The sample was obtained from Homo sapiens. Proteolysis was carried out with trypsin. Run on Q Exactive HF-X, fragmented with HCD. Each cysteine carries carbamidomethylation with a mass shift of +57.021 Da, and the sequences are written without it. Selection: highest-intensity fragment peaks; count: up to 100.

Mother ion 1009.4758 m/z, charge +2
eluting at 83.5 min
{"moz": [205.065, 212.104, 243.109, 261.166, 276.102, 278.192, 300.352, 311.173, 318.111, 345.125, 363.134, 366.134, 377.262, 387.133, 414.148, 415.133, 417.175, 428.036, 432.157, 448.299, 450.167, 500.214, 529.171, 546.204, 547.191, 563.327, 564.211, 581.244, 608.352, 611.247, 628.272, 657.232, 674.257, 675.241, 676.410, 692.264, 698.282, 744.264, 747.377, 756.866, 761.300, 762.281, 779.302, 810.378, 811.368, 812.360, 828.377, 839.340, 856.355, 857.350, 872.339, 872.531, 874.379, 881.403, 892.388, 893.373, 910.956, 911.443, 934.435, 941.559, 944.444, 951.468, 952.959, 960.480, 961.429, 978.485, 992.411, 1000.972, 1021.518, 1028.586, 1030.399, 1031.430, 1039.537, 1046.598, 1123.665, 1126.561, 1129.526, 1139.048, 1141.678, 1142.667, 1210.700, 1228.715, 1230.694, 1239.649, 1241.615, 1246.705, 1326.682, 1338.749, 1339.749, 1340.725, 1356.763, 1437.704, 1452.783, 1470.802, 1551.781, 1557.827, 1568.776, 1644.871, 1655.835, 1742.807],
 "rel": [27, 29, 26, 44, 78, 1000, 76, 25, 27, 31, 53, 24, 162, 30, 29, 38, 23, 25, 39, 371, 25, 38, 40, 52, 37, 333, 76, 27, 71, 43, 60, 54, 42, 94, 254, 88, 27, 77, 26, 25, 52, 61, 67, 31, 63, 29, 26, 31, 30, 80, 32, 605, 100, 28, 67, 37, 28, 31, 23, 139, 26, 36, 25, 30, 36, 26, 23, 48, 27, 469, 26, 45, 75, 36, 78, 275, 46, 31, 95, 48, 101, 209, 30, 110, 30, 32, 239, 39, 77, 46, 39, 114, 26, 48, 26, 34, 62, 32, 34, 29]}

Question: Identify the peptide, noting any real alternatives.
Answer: AGM[Oxidation]SSNQSISS[Phospho]PVLDAVPR[Label:13C(6)]
P(correct): 99%

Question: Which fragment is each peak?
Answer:
mz,ion
278.192,y2+
872.531,y8+
1028.586,y10-H3PO4+
448.299,y4+
563.327,y5+
1126.561,y10+
676.410,y6+
1326.682,y12+
1228.715,y12-H3PO4+
377.262,y3+
941.559,y9-H3PO4+
1437.704,y13-NH3+
1239.649,y11+
874.379,b9-H2O+
1141.678,y11-H3PO4+
675.241,b7-NH3+
692.264,b7+
276.102,b3+
564.211,b6+
1039.537,y9+
892.388,b9+
779.302,b8+
1568.776,y14+
762.281,b8-NH3+
628.272,b7-CH4SO+
363.134,b4+
546.204,b6-H2O+
1000.972,parent-NH3++
1470.802,y14-H3PO4+
261.166,y2-NH3+
674.257,b7-H2O+
432.157,b5-H2O+
1356.763,y13-H3PO4+
500.214,b6-CH4SO+
1557.827,y15-H3PO4+
1644.871,y16-H3PO4+
345.125,b4-H2O+
960.480,parent-H3PO4++
212.104,b3-CH4SO+
1021.518,y9-H2O+
205.065,int GM[Oxidation]
243.109,int NQ
450.167,b5+
417.175,int SSNQ